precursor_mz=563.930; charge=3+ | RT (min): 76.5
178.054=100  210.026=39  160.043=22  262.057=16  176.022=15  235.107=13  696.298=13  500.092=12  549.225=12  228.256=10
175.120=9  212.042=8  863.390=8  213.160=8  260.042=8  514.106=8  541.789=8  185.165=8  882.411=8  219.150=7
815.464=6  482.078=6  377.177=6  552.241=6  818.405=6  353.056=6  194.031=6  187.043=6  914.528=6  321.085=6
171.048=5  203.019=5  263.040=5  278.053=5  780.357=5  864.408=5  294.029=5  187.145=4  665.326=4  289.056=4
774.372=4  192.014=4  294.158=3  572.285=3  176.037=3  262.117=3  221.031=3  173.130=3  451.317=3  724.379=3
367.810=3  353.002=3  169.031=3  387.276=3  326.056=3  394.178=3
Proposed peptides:
- (+57.02)-VHEELDTIFGDSDR, 30%
- VH(+57.02)EELDTIFGDSDR, 10%
- another sequence or form, 60%
Observed mass: 1688.768 Da
Fragment matches, assuming the first: 175.120 -> y1; 294.158 -> b2; 377.177 -> y3; 549.225 -> y5; 552.241 -> b4; 665.326 -> b5; 696.298 -> y6; 780.357 -> b6; 863.390 -> b7-H2O

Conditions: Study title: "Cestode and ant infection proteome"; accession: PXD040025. Source species: Temnothorax nylanderi. Proteins were proteolysed with trypsin. Fragment spectra were generated by HCD and measured on Q Exactive HF.